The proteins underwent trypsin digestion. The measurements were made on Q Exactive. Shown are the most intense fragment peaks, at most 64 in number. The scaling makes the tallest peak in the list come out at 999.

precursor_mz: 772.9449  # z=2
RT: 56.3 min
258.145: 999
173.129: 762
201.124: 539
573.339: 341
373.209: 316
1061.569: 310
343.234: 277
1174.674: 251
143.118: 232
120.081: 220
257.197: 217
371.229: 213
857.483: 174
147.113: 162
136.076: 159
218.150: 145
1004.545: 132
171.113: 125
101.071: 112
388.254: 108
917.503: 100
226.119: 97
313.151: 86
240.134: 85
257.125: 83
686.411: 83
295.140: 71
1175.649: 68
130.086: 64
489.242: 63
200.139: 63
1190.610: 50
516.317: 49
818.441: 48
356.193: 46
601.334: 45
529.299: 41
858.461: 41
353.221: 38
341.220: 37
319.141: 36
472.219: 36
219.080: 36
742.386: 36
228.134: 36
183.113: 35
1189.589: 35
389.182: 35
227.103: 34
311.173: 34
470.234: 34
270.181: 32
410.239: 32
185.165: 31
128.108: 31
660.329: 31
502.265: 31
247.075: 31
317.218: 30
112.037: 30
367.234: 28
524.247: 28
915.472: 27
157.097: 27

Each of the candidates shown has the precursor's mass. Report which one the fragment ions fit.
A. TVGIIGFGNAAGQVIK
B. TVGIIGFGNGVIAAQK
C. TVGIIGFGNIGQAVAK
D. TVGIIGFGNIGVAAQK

C, that is, TVGIIGFGNIGQAVAK.

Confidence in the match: 99%
What each peak is:
* 101.07 = imm Q
* 120.08 = imm F
* 130.09 = y1-NH3
* 143.12 = int(GI-CO)
* 147.11 = y1
* 157.10 = int(VG)
* 171.11 = int(GI)
* 173.13 = a2
* 183.11 = b2-H2O
* 200.14 = y2-H2O
* 201.12 = b2
* 218.15 = y2
* 228.13 = int(NI)
* 240.13 = b3-H2O
* 257.13 = int(GQA)
* 258.15 = b3
* 270.18 = int(VGI)
* 317.22 = y3
* 319.14 = int(FGN)
* 341.22 = int(GIIG)
* 343.23 = a4
* 353.22 = b4-H2O
* 356.19 = int(GQAV)
* 371.23 = b4
* 388.25 = y4
* 516.32 = y5
* 573.34 = y6
* 686.41 = y7
* 857.48 = y9
* 1004.55 = y10
* 1061.57 = y11
* 1174.67 = y12